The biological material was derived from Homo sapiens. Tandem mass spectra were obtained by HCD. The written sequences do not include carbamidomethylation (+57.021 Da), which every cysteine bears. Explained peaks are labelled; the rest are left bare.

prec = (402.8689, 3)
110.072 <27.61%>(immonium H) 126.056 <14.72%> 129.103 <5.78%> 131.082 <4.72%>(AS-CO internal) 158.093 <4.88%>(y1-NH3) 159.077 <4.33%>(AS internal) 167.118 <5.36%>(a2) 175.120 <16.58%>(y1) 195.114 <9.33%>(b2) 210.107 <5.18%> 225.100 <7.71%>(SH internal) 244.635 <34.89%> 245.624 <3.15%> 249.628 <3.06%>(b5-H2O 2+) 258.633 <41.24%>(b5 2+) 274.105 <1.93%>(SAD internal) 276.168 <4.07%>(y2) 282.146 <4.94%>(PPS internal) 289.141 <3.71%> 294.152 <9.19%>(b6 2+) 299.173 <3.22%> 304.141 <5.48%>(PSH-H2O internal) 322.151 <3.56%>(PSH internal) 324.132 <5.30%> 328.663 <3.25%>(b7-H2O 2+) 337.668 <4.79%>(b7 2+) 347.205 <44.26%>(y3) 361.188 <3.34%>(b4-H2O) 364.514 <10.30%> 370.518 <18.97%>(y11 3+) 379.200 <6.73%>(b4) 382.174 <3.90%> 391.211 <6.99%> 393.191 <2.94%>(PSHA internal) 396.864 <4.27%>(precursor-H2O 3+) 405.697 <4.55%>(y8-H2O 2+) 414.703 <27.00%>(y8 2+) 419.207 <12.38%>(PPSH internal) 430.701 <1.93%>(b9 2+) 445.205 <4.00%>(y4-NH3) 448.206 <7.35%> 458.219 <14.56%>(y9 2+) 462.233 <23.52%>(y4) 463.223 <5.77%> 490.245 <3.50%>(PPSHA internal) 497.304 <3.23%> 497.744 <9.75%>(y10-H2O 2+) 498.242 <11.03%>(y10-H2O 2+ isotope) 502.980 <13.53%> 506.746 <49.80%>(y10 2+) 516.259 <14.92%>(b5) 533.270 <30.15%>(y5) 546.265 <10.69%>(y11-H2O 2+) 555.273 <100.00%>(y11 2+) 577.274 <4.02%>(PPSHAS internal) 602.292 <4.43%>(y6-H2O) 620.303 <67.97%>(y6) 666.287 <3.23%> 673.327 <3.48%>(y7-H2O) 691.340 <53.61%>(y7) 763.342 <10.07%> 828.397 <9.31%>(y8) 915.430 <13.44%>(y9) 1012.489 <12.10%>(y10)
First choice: PPPSHASADATR
Match probability: 0.99
Molecular formula: C50H79N17O18; Calculated monoisotopic mass: 1205.5789 Da; Precursor error: +4.9 ppm; Backbone bonds with an ion: 11 of 11; Taxon: Homo sapiens; Precursor neutral mass: 1205.585 Da; Stretches of unproven order: none